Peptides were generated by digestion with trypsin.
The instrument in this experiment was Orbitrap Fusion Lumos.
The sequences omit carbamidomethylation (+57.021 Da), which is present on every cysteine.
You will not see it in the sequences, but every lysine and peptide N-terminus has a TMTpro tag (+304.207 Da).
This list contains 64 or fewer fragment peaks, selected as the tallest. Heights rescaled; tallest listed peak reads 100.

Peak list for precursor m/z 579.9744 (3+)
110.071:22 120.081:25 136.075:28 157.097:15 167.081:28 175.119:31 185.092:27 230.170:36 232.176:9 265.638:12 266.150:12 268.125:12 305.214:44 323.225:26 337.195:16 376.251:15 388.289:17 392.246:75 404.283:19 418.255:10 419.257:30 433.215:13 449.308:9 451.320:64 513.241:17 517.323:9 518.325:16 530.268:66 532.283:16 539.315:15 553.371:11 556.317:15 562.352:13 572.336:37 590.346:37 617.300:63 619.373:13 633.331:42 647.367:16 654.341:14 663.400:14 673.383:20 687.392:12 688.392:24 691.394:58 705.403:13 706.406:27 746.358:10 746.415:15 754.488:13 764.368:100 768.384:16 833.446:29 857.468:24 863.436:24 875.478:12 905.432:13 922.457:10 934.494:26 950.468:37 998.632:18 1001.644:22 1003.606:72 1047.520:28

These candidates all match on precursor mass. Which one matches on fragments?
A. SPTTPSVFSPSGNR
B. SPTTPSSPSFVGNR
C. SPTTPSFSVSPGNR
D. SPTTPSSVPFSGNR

A fits best.

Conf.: 0.99
Assigned peaks: 175.119 y1; 433.215 y4; 530.268 y5; 265.638 y5^2; 617.300 y6; 764.368 y7; 863.436 y8; 950.468 y9; 1047.520 y10; 392.246 b1; 590.346 b3; 691.394 b4; 875.478 b6; 513.241 y5-17; 746.358 y7-18; 572.336 b3-18; 673.383 b4-18; 857.468 b6-18; 562.352 a3; 663.400 a4; 157.097 int(PS-28); 167.081 int(PS-18); 185.092 int(PS); 120.081 Imm-F; 305.214 cleaved tag
Likely interfering peptide: NVTSVTSLTTQQR (3+), giving 518.325 b2; 532.283 y4; 619.373 b3; 633.331 y5; 706.406 b4; 746.415 y6; 833.446 y7; 934.494 y8